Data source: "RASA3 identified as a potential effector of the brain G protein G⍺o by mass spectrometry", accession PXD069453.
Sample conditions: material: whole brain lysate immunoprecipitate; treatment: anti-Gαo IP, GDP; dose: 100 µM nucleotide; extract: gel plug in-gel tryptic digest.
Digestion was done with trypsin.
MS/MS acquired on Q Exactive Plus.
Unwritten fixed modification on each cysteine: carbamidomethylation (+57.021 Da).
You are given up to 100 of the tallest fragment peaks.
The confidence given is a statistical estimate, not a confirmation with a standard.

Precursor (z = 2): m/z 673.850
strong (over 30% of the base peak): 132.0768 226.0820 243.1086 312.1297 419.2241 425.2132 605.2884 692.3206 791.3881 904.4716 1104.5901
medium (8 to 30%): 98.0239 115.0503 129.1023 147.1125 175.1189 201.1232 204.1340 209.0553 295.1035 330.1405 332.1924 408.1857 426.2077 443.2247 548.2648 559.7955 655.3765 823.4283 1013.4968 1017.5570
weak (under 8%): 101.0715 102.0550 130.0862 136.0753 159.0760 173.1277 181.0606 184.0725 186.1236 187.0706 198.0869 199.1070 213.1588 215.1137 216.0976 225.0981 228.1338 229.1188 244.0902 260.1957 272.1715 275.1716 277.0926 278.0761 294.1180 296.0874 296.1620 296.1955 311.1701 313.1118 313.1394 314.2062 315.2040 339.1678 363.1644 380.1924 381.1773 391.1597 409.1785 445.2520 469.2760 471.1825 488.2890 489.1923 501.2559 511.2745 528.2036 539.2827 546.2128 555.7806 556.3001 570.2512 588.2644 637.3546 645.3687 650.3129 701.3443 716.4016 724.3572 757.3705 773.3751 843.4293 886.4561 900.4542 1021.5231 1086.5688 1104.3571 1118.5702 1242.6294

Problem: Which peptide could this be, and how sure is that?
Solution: NQSIIVSGESGAGK
How sure: 99%
Next best: none close

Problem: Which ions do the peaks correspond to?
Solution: 101.07 [immonium Q], 102.06 [immonium E], 129.10 [y1-H2O], 130.09 [y1-NH3], 147.11 [y1], 159.08 [internal-GE-CO], 173.13 [internal-SI-CO], 186.12 [y2-H2O], 187.07 [internal-GE], 198.09 [internal-QS-H2O], 201.12 [internal-SI], 204.13 [y2], 213.16 [internal-IV], 215.11 [a2], 216.10 [internal-QS], 225.10 [b2-H2O], 226.08 [b2-NH3], 243.11 [b2], 275.17 [y3], 296.20 [internal-SII-H2O], 312.13 [b3-H2O], 313.11 [b3-NH3], 314.21 [internal-SII], 330.14 [b3], 332.19 [y4], 419.22 [y5], 425.21 [b4-H2O], 443.22 [b4], 539.28 [b5-NH3], 548.26 [y6], 588.26 [y7-NH3], 605.29 [y7], 655.38 [b6], 692.32 [y8], 773.38 [y9-H2O], 791.39 [y9], 886.46 [y10-H2O], 904.47 [y10], 1017.56 [y11], 1086.57 [y12-H2O], 1104.59 [y12]